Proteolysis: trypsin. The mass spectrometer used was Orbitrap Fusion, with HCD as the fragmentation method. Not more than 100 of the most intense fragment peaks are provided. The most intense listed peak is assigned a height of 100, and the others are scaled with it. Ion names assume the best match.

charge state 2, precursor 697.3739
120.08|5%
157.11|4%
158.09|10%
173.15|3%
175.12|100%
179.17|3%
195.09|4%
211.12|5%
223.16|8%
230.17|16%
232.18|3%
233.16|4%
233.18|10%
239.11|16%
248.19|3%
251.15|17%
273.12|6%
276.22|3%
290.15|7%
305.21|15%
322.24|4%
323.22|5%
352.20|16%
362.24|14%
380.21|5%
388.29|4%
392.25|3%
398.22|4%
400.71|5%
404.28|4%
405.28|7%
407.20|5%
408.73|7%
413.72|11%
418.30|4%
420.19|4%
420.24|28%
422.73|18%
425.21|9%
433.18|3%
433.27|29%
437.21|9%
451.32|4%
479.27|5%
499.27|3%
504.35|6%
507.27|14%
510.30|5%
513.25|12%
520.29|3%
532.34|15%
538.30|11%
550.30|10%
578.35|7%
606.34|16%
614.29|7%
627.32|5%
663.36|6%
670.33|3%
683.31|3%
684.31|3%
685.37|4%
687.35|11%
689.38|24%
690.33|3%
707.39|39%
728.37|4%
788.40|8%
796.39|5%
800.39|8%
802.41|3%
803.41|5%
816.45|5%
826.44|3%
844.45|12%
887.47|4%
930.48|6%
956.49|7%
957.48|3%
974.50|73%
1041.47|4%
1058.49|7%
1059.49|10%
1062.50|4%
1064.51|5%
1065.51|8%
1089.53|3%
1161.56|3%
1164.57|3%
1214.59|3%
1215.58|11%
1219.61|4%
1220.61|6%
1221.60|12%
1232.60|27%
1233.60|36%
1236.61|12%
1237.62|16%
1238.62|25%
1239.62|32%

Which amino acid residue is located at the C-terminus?
R, that is, arginine.

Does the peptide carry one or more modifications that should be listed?
Modified: yes (a TMTpro tag on the N-terminus).

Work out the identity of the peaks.
y1 +R 175.12 | y2 +D 290.15 | y3 +F 437.21 | y4 +L 550.30 | y5 +H 687.35 | y6 +T 788.40 | y7 +V 887.47 | y8 +S 974.50 | b1 +(tmtpro)-D 420.24 | b2 +S 507.27 | b3 +V 606.34 | b4 +T 707.39 | b5 +H 844.45 | b5²⁺ 422.73 | b6²⁺ +L 479.27 | y1-H2O 157.11 | y1-NH3 158.09 | y2-NH3 273.12 | y3-NH3 420.19 | y5-NH3 670.33 | y8-H2O 956.49 | y8-NH3 957.48 | b4-H2O 689.38 | b5-H2O 826.44 | b5-H2O²⁺ 413.72 | a1 392.25 | a3 578.35 | a5 816.45 | int TH-CO 211.12 | int HL-CO 223.16 | int TH 239.11 | int HL 251.15 | int THL 352.20 | int HLF 398.22 | int SVTH 425.21 | int THLF 499.27 | int HLFD 513.25 | immonium F 120.08 | whole tag 305.21

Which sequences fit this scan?
(tmtpro)-DSVTHLFDR (0.99)

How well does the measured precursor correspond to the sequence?
Referenced to the computed m/z of 697.3734, the error is +0.7 ppm.

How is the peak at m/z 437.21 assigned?
The ion observed at m/z 437.21 is y3. It represents the last 3 residues (FDR), charge 1+.

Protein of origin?
Vesicle amine transport 1-like (Vat1l, M0R3N4), residues 221 to 229.

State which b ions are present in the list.
b1, b2, b3, b4, b5 and b6.